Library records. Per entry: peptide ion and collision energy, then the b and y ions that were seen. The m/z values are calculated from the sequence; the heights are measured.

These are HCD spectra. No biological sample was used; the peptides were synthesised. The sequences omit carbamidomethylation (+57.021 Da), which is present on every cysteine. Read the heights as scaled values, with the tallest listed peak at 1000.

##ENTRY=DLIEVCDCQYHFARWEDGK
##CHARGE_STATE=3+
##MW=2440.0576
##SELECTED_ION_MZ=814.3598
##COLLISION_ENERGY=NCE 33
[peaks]
147.113 | 100 y1
204.134 | 230 y2
229.118 | 1000 b2
319.161 | 190 y3
342.202 | 350 b3
448.204 | 70 y4
471.245 | 200 b4
573.278 | 30 y9 2+
634.283 | 90 y5
654.810 | 30 y10 2+
718.839 | 20 y11 2+
790.384 | 160 y6
790.829 | 20 b12 2+
798.854 | 310 y12 2+
856.368 | 230 y13 2+
861.421 | 200 y7
936.383 | 760 y14 2+
985.917 | 610 y15 2+
1008.490 | 250 y8
1050.439 | 720 y16 2+
1106.981 | 200 y17 2+
1145.549 | 180 y9
1308.612 | 110 y10

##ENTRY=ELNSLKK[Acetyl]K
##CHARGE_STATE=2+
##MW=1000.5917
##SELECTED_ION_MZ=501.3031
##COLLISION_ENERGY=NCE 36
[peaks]
147.113 | 320 y1
243.134 | 230 b2
317.218 | 1000 y2
323.218 | 190 y5 2+
357.177 | 30 b3
380.240 | 330 y6 2+
436.782 | 150 y7 2+
445.313 | 550 y3
558.397 | 320 y4
645.429 | 570 y5
759.472 | 790 y6

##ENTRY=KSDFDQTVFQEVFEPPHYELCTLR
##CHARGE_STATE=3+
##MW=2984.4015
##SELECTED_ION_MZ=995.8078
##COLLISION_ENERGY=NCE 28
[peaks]
175.119 | 50 y1
331.161 | 30 b3
546.269 | 190 y8 2+
593.257 | 70 b5
594.795 | 70 y9 2+
598.783 | 40 b10 2+
643.322 | 1000 y10 2+
662.365 | 40 y5
663.304 | 110 b11 2+
712.838 | 40 b12 2+
781.377 | 60 y12 2+
791.408 | 50 y6
822.363 | 50 b7
830.911 | 30 y13 2+
921.431 | 120 b8
954.471 | 130 y7
1032.996 | 60 y16 2+
1068.500 | 80 b9
1091.530 | 70 y8
1188.583 | 230 y9
1285.636 | 560 y10
1325.601 | 70 b11
1349.610 | 30 b22 2+
1414.678 | 80 y11
1424.669 | 100 b12
1561.747 | 60 y12
1700.780 | 70 b14

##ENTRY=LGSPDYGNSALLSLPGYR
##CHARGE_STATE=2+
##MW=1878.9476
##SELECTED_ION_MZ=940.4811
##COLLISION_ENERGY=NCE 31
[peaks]
171.113 | 80 b2
175.119 | 100 y1
258.145 | 80 b3
395.204 | 50 y3
470.225 | 60 b5
492.257 | 1000 y4
605.341 | 200 y5
633.288 | 20 b6
690.309 | 20 b7
692.373 | 540 y6
805.457 | 440 y7
811.912 | 210 y15 2+
855.428 | 40 y16 2+
918.541 | 350 y8
962.421 | 20 b10
989.578 | 270 y9
1075.505 | 30 b11
1076.610 | 320 y10
1190.653 | 210 y11
1247.674 | 540 y12
1410.738 | 190 y13
1525.765 | 110 y14
1622.817 | 60 y15
1766.871 | 20 y17

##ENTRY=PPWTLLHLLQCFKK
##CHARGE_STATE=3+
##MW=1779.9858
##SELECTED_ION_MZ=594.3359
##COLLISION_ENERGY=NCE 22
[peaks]
147.113 | 375 y1
195.113 | 50 b2
275.208 | 50 y2
423.237 | 1000 b7 2+
468.770 | 375 y7 2+
479.779 | 725 b8 2+
536.321 | 338 b9 2+
537.300 | 213 y8 2+
582.307 | 150 y4
600.350 | 175 b10 2+
680.366 | 175 b11 2+
700.908 | 88 y11 2+
708.408 | 363 b6
710.365 | 338 y5
753.900 | 237 b12 2+
793.947 | 288 y12 2+
817.947 | 563 b13 2+
823.449 | 538 y6
842.474 | 975 y13 2+
845.467 | 237 b7
936.534 | 300 y7

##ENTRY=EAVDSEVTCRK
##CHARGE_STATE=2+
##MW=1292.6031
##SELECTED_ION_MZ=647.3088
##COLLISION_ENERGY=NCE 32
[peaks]
147.113 | 50 y1
201.087 | 850 b2
300.155 | 100 b3
303.214 | 60 y2
332.184 | 30 y5 2+
396.705 | 30 y6 2+
415.182 | 80 b4
440.221 | 420 y7 2+
463.245 | 150 y3
497.735 | 390 y8 2+
502.214 | 30 b5
547.269 | 620 y9 2+
564.292 | 620 y4
582.788 | 240 y10 2+
631.257 | 60 b6
663.361 | 550 y5
792.403 | 310 y6
879.435 | 670 y7
994.462 | 1000 y8
1093.531 | 270 y9
1147.505 | 40 b10
1164.568 | 20 y10

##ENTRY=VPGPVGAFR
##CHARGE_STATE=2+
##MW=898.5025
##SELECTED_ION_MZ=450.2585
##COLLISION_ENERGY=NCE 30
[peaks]
175.119 | 30 y1
197.128 | 80 b2
254.150 | 40 b3
323.687 | 380 y6 2+
351.203 | 30 b4
352.198 | 60 y7 2+
393.224 | 30 y3
400.724 | 1000 y8 2+
450.246 | 370 y4
549.314 | 90 y5
646.367 | 190 y6
703.389 | 570 y7
800.441 | 140 y8

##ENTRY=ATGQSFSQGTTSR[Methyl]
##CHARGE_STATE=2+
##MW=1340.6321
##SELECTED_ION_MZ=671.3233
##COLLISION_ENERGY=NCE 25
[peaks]
173.092 | 230 b2
189.135 | 50 y1
276.167 | 80 y2
358.172 | 230 b4
377.214 | 130 y3
445.204 | 150 b5
449.225 | 10 y8 2+
478.262 | 90 y4
492.741 | 40 y9 2+
535.283 | 530 y5
556.770 | 150 y10 2+
585.281 | 400 y11 2+
592.273 | 100 b6
635.805 | 190 y12 2+
663.342 | 350 y6
679.305 | 40 b7
750.374 | 1000 y7
807.363 | 60 b8
897.442 | 640 y8
984.474 | 960 y9
1112.533 | 40 y10
1169.555 | 150 y11

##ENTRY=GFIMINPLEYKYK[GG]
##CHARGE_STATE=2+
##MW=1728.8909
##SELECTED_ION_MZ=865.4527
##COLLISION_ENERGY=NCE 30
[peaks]
205.097 | 170 b2
261.156 | 130 y1
318.181 | 920 b3
424.219 | 180 y2
449.222 | 410 b4
527.782 | 80 y7 2+
552.314 | 270 y3
562.306 | 100 b5
584.803 | 50 y8 2+
715.377 | 240 y4
844.420 | 120 y5
957.504 | 70 y6
1054.557 | 1000 y7
1168.600 | 520 y8
1281.684 | 150 y9
1412.724 | 100 y10

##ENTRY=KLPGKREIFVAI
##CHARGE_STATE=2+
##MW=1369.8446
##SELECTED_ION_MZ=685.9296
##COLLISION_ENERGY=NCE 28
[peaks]
132.102 | 61 y1
203.139 | 153 y2
242.186 | 245 b2
302.207 | 20 y3
339.239 | 10 b3
449.276 | 20 y4
535.329 | 102 b9 2+
565.340 | 1000 y10 2+
584.864 | 480 b10 2+
620.382 | 520 b11 2+
621.882 | 153 y11 2+
847.504 | 31 y7
922.583 | 41 b8
1032.620 | 41 y9
1069.652 | 41 b9
1129.673 | 806 y10
1168.720 | 41 b10
1242.757 | 51 y11

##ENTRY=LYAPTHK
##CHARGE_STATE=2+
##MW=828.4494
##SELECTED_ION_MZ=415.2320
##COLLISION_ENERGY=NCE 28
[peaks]
147.113 | 60 y1
241.640 | 20 y4 2+
277.155 | 460 b2
284.172 | 300 y2
348.192 | 20 b3
385.219 | 110 y3
482.272 | 560 y4
553.309 | 1000 y5
716.373 | 530 y6

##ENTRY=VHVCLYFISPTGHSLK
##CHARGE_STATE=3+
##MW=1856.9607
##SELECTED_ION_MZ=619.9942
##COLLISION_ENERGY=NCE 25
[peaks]
147.113 | 70 y1
237.135 | 80 b2
336.203 | 70 b3
370.208 | 450 y7 2+
386.694 | 130 b6 2+
413.725 | 460 y8 2+
460.228 | 160 b7 2+
516.770 | 120 b8 2+
541.309 | 40 y5
560.286 | 260 b9 2+
609.318 | 170 b5
642.357 | 130 y6
739.410 | 1000 y7
772.381 | 580 b6
811.424 | 250 y14 2+
826.442 | 860 y8
919.449 | 840 b7
939.526 | 190 y9
1032.534 | 190 b8
1086.594 | 80 y10
1119.566 | 60 b9

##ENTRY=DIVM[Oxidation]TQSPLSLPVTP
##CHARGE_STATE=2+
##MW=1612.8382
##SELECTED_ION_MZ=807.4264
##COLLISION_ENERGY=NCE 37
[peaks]
116.071 | 750 y1
217.118 | 1000 y2
229.118 | 345 b2
316.187 | 24 y3
328.187 | 298 b3
413.239 | 226 y4
475.222 | 214 b4
576.270 | 95 b5
704.328 | 60 b6
791.360 | 238 b7
888.413 | 24 b8
1001.497 | 36 b9
1088.529 | 24 b10

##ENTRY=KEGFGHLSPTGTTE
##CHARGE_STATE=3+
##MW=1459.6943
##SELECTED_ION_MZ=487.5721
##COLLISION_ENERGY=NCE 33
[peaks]
148.060 | 1000 y1
249.108 | 460 y2
258.145 | 30 b2
315.166 | 30 b3
328.661 | 110 b6 2+
385.203 | 50 b7 2+
428.719 | 230 b8 2+
462.235 | 30 b4
477.246 | 60 b9 2+
500.241 | 20 y10 2+
519.256 | 90 b5
527.769 | 100 b10 2+
556.280 | 140 b11 2+
606.804 | 70 b12 2+
656.315 | 150 b6
657.328 | 70 b13 2+
769.399 | 110 b7
856.431 | 250 b8
1054.532 | 10 b10
1111.553 | 30 b11